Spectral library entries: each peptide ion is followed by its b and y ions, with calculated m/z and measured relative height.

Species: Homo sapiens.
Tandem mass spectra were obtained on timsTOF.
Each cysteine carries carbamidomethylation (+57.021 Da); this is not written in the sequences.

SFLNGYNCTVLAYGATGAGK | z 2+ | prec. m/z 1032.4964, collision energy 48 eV
235.108		51 = b2
275.171		66 = y3
462.235		81 = b4
504.278		78 = y6
519.256		85 = b5
561.299		100 = y7
724.362		100 = y8
795.400		64 = y9

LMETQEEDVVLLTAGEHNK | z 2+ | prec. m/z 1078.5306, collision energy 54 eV
245.132		76 = b2
374.174		45 = b3
398.215		77 = y3
475.222		57 = b4
584.279		38 = y5
603.281		54 = b5
655.316		42 = y6
732.323		43 = b6
756.363		44 = y7
861.366		39 = b7
869.448		100 = y8
976.393		61 = b8
982.532		42 = y9
1075.461		8 = b9
1081.600		54 = y10
1180.668		24 = y11
1295.695		86 = y12

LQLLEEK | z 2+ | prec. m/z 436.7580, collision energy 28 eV
242.150		39 = b2
276.155		71 = y2
355.234		7 = b3
405.198		100 = y3
518.282		45 = y4
631.366		80 = y5
726.403		8 = b6
759.425		38 = y6

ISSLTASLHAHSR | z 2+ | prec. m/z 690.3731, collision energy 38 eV
288.155		30 = b3
399.210		27 = y3
401.239		42 = b4
470.247		39 = y4
502.287		33 = b5
607.306		36 = y5
660.356		6 = b7
720.390		34 = y6
773.440		33 = b8
807.422		35 = y7
878.459		57 = y8
979.507		100 = y9
981.536		33 = b10
1092.591		16 = y10
1179.623		22 = y11
1266.655		51 = y12